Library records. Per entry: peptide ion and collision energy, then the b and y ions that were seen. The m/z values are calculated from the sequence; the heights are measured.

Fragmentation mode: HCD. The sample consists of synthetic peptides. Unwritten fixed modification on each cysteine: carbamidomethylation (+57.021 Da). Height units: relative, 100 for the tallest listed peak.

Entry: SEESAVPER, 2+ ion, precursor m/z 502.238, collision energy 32
175.119,"21" "y1"
217.082,"82" "b2"
346.124,"9" "b3"
401.214,"100" "y3"
500.283,"42" "y4"
571.320,"37" "y5"
658.352,"79" "y6"
787.394,"85" "y7"

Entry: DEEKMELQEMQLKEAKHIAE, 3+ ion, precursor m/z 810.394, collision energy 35
148.060,"19" "y1"
219.098,"33" "y2"
245.077,"100" "b2"
332.182,"7" "y3"
374.119,"31" "b3"
438.194,"4" "b7++"
463.259,"8" "y8++"
469.241,"41" "y4"
502.214,"27" "b4"
566.745,"8" "b9++"
597.336,"12" "y5"
633.255,"26" "b5"
649.350,"5" "y11++"
668.373,"15" "y6"
713.872,"5" "y12++"
762.297,"37" "b6"
797.415,"20" "y7"
834.443,"8" "y14++"
875.382,"19" "b7"
898.964,"11" "y15++"
925.510,"23" "y8"
964.484,"12" "y16++"
980.971,"5" "b16++"
1003.440,"11" "b8"
1028.532,"5" "y17++"
1038.594,"10" "y9"
1132.483,"12" "b9"
1166.653,"4" "y10"
1297.693,"7" "y11"

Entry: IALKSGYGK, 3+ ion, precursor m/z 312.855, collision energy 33
147.113,"18" "y1"
185.128,"10" "b2"
204.134,"58" "y2"
320.177,"10" "y6++"
367.198,"25" "y3"
376.719,"5" "y7++"
412.237,"2" "y8++"
424.219,"26" "y4"
511.251,"100" "y5"
639.346,"44" "y6"
752.430,"4" "y7"